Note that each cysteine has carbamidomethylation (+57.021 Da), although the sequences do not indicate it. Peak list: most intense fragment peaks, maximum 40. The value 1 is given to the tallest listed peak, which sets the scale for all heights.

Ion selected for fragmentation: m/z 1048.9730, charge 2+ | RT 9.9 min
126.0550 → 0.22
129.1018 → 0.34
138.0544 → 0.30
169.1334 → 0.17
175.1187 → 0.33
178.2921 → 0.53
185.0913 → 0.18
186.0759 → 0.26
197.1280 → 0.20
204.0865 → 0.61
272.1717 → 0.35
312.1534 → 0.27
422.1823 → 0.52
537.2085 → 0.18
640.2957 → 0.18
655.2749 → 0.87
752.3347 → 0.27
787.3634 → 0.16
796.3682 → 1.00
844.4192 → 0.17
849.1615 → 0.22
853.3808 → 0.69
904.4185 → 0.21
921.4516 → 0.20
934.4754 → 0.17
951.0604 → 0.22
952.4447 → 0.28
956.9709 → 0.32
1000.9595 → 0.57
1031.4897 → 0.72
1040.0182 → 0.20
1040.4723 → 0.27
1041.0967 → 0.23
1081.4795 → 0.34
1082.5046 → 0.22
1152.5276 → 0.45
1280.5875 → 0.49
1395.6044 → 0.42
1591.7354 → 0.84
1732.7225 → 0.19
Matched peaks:
y1: 175.1187
y3: 422.1823
y4: 537.2085
y6: 752.3347
y7: 853.3808
y8: 952.4447
y9: 1081.4795
y10: 1152.5276
y11: 1280.5875
y12: 1395.6044
y14: 1591.7354
y14(2+): 796.3682
y16(2+): 904.4185
y14-18(2+): 787.3634
b2-18: 185.0913
internal-PV-28: 169.1334
internal-PV: 197.1280
internal-PVD: 312.1534
internal-PVDQAE: 640.2957
Candidate: TTSSEPVDQAEVTSKDCSR
Match probability: 99%
Modifications: only the fixed ones; Chemical formula: C82H137N25O37S; Precursor mass error: -0.6 ppm; Bond coverage: 12 of 18; Protein match: Pre-mRNA-splicing regulator WTAP (Wtap, Q9ER69); Residues: 254-272; Organism: Mus musculus; Order not fixed by the main ion series: T1-S3, S4-E5, P6-V7, S14-K15, C17-S18

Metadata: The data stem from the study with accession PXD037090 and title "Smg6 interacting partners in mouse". The sample originates from Mus musculus. Experimental condition: material: chromatoid body from testis; genotype: Smg6 germ-cell conditional knockout (Ngn3-Cre); extract: DDX4 immunoprecipitation (chromatoid body isolation). Digestion enzyme: trypsin. Precursors were fragmented using HCD; instrument: LTQ Orbitrap Elite.